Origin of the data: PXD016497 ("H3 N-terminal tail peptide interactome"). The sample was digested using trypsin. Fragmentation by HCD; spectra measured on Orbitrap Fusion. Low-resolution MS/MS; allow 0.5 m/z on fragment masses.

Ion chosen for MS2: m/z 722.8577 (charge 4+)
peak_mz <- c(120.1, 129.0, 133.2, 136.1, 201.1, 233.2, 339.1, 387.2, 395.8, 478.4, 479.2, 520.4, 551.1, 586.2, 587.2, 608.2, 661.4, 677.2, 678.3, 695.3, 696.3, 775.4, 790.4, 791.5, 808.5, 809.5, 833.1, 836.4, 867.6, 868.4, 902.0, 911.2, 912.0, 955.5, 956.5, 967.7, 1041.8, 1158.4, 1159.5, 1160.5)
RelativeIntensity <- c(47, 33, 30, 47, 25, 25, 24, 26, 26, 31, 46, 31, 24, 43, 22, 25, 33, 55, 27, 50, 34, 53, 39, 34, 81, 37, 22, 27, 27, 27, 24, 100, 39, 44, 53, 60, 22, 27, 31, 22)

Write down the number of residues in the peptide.
It has 25 residues.

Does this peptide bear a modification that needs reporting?
Nope.

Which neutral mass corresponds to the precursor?
2887.402 Da = 4 × (m/z − 1.00728).

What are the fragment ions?
imm F 120.1 | y1-H2O 129.0 | imm Y 136.1 | b7-H2O++ 395.8 | b8++ 478.4 | b4 479.2 | y5 586.2 | b5 608.2 | y11++ or b12-H2O++ 661.4 | b6-H2O 677.2 | b6 695.3 | y13++ 775.4 | b7-H2O 790.4 | b7 808.5 | b7 13C 809.5 | y7 836.4 | y15++ 867.6 | y16-H2O++ 902.0 | y16++ 911.2 | b8 955.5 | y17++ 967.7 | y10 1158.4

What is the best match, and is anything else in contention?
HNQVESIFLSAIDLYGHQFCPDNLK
Match confidence: firm

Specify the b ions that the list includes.
b4, b5, b6, b7 and b8.

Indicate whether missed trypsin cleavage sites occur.
It has none.